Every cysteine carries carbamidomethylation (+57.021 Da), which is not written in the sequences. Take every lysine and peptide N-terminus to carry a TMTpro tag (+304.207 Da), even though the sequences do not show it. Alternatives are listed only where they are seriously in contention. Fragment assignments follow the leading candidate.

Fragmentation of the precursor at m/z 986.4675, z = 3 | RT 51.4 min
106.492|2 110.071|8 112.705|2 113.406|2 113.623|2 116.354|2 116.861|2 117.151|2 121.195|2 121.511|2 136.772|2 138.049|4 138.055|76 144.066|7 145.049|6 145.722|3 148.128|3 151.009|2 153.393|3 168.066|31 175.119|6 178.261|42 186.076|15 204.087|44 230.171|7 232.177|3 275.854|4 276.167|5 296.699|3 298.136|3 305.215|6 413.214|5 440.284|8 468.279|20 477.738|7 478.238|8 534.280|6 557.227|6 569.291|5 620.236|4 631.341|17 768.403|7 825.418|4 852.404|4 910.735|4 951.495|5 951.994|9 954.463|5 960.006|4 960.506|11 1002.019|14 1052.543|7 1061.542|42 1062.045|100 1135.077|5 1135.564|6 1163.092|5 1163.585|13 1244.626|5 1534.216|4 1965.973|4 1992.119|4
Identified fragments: 175.119 y1 +R; 276.167 y2 +T; 468.279 b1 +Y; 631.341 b2 +Y; 768.403 b3 +H; 825.418 b4 +G; 413.214 b4²⁺; 954.463 b5 +E; 477.738 b5²⁺; 534.280 b6²⁺ +L; 440.284 a1; 138.055 HexNAc fragment oxonium; 144.066 HexNAc fragment oxonium; 168.066 HexNAc-2H2O oxonium; 186.076 HexNAc-H2O oxonium; 204.087 HexNAc oxonium; 960.006 Y0²⁺; 1061.542 Y1²⁺; 1163.092 Y2²⁺; 110.071 immonium H; 305.215 whole tag; 1062.045 Y1²⁺ M+1; 1163.585 Y2²⁺ M+1
Top candidate: YYHGELSYLNVTR plus an N-glycan near 1038 Da; its composition is open
Confidence: probable
Measured neutral mass: 2956.381 Da

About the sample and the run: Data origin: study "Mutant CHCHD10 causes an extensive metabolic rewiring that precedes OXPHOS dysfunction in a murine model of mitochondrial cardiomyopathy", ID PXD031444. The sample under study is from Mus musculus. Sample details: material: heart. Peptides were generated by digestion with trypsin. Fragmentation was carried out by HCD, with Orbitrap Fusion Lumos as the instrument.